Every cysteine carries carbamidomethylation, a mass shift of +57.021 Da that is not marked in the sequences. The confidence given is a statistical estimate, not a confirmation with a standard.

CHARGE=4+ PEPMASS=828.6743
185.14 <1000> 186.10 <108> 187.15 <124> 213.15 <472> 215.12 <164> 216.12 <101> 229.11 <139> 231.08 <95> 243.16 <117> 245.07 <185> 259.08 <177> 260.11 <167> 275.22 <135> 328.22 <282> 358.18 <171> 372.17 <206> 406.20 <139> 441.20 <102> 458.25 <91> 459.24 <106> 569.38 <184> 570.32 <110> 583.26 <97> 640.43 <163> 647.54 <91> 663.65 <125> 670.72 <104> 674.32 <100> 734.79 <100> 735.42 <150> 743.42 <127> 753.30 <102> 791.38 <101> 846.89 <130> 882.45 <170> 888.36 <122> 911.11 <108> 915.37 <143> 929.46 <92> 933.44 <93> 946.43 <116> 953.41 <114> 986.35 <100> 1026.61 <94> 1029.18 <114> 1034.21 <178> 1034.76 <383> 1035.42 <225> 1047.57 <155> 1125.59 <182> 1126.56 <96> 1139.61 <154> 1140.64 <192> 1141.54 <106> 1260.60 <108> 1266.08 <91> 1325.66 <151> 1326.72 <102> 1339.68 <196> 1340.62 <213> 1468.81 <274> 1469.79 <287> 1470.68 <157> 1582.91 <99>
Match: no peptide assigned
Measured neutral mass: 3310.668 Da

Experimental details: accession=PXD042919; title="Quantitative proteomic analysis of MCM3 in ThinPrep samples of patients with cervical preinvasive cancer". Biological source: Homo sapiens. Pilot clinical proteomics study testing whether proteins measured in residual ThinPrep cervical cytology samples (notably MCM3 and EVPL) can discriminate women with no lesion (NILM), ASC-US and low-grade lesion or worse (≥LSIL). These runs are the label-free DDA shotgun analyses of individual patient ThinPrep samples, measured in monthly batches on two Orbitrap instruments; targeted PRM was used for quantification. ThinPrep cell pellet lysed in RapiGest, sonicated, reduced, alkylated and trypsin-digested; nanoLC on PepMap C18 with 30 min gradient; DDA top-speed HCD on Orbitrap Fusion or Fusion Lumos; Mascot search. Experimental condition: material: cervical cytology cells (ThinPrep liquid-based sample); method: Orbitrap Fusion, DDA. enzyme=trypsin. The fragment scans are low resolution (about ±0.5 m/z).